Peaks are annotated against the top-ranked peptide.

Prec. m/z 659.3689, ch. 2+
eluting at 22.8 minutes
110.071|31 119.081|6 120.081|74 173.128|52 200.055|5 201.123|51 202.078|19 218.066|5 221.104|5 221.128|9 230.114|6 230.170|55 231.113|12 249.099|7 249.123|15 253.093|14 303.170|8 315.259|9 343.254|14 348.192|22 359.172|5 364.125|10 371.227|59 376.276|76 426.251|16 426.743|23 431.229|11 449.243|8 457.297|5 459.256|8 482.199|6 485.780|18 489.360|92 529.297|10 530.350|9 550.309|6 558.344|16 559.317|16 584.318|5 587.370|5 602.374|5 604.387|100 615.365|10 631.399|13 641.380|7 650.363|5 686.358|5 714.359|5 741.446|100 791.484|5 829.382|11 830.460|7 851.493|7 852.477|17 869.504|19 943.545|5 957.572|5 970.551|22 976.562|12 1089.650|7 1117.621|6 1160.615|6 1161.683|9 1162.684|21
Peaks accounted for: 376.276 (y1) | 489.360 (y2) | 604.387 (y3) | 741.446 (y4) | 371.227 (y4^2+) | 869.504 (y5) | 970.551 (y6) | 485.780 (y6^2+) | 1117.621 (y7) | 559.317 (y7^2+) | 201.123 (b2) | 348.192 (b3) | 449.243 (b4) | 714.359 (b6) | 829.382 (b7) | 851.493 (y5-H2O) | 852.477 (y5-NH3) | 426.251 (y5-H2O^2+) | 426.743 (y5-NH3^2+) | 550.309 (y7-H2O^2+) | 431.229 (b4-H2O) | 173.128 (a2) | 686.358 (a6) | 650.363 (precursor-H2O^2+) | 221.128 (int. FT-CO) | 230.114 (int. TQ) | 231.113 (int. FT-H2O) | 249.123 (int. FT) | 253.093 (int. HD) | 482.199 (int. TQHD) | 110.071 (imm(H)) | 120.081 (imm(F)) | 230.170 (cleaved tag)
Peptide call: SLFTQHDIK(tmt) (confidence 0.99)
Molecular formula: C57[13C]4H97N14[15N]O17
Monoisotopic mass: 1316.7291 Da
Bonds covered: 7 of 8
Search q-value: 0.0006
Protein: 3'-phosphate/5'-hydroxy nucleic acid ligase (EU348_13455, A0A411DPA7)
Measured neutral mass: 1316.723 Da
Stretches of unproven order: S1-L2

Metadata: The sample material stems from Chryseobacterium sp. P567. Sample conditions: strain: WX1; material: cells; time: 24 h; medium: doxycycline degradation medium. Enzyme: trypsin. Mass spectrometer: Orbitrap Exploris 480. Fragmentation method: HCD.